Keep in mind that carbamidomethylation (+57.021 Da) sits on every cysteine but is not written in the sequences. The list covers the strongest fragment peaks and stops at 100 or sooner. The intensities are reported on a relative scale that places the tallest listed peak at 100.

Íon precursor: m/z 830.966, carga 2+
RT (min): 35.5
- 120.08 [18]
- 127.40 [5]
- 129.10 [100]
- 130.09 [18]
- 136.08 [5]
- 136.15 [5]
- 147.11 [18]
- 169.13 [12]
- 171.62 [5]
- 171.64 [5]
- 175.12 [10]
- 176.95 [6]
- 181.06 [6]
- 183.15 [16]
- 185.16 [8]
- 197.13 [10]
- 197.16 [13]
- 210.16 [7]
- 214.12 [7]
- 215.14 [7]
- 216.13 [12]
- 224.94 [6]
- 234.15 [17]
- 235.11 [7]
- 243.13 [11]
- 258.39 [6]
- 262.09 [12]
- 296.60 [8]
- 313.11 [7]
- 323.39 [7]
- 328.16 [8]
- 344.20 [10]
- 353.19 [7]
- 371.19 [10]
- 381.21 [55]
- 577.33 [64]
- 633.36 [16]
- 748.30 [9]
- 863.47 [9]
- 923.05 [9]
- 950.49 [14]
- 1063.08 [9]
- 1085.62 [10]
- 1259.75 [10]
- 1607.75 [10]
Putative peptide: KVLEQLSGQTPVFSK
Confidence: probable, 90%
Other contenders: none in contention
Molecular formula: C75H125N19O23 | Theoretical neutral mass: 1659.9196 Da | Intensity explained: 57% | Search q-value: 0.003 | Observed mass: 1659.917 Da | Termini: one end was not made by the enzyme | Stretches of unproven order: K1-L6, G8-T10, P11-V12
Peak identities:
y_1	147.11
y_2	234.15
y_3	381.21
y_5	577.33
y_8	863.47
y_9	950.49
y_1-18	129.10
y_1-17	130.09
y_2-18	216.13
b_2-18	210.16
internal-PVF	344.20
internal-LEQ	371.19
immonium F	120.08

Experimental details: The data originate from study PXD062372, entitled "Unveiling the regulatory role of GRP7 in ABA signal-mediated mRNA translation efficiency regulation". Taxonomy: Arabidopsis thaliana. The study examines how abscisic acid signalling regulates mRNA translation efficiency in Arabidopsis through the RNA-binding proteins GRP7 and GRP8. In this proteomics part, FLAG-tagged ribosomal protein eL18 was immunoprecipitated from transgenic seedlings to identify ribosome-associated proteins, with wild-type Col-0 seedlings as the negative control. Anti-FLAG immunoprecipitation from three-day-old seedlings; elution in SDS buffer, Coomassie gel, in-gel DTT reduction, iodoacetamide alkylation, trypsin digestion, acetonitrile peptide extraction; nanoLC-MS/MS on Q Exactive. Sample details: material: seedlings, 3 days old; strain: Col-0; genotype: pACTIN2::FLAG-eL18y transgenic; extract: anti-FLAG immunoprecipitate; method: in-gel digest, nanoLC-MS/MS Q Exactive. Proteolysis: trypsin. The data were collected using HCD fragmentation.